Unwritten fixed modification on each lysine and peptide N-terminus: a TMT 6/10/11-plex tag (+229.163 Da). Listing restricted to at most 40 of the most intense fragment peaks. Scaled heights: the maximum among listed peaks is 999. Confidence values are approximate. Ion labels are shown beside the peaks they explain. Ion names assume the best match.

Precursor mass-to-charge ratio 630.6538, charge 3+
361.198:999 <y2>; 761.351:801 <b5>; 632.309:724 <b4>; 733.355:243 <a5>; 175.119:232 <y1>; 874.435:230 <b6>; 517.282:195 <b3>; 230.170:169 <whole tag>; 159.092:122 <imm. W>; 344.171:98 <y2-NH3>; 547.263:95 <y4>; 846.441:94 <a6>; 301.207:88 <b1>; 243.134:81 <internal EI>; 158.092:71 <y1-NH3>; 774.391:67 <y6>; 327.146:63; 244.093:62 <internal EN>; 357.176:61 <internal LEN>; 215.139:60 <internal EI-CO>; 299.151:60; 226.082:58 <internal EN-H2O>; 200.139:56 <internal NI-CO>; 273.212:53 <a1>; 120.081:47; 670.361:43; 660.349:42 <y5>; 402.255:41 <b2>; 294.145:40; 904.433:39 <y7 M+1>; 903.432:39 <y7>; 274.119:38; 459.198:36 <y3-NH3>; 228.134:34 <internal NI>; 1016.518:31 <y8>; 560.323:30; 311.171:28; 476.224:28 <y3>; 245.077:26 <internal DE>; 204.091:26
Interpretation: ATDDEILENIADWR
ID confidence: 99%
Error: +1.4 ppm
Share of listed intensity explained: 93%
Bonds covered: 13 of 13
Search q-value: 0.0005
From protein: protein-serine/threonine phosphatase (KIW84_072364, A0A9D4ZU94)
Location: 150-163
Taxon: Pisum sativum
Neutral mass: 1888.940 Da

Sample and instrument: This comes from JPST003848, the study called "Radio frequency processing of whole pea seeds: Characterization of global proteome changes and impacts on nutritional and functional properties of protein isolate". Source organism: Lathyrus oleraceus subsp. oleraceus. Experimental condition: material: seed protein isolate. The proteins underwent trypsin digestion. Acquired on Q Exactive with HCD.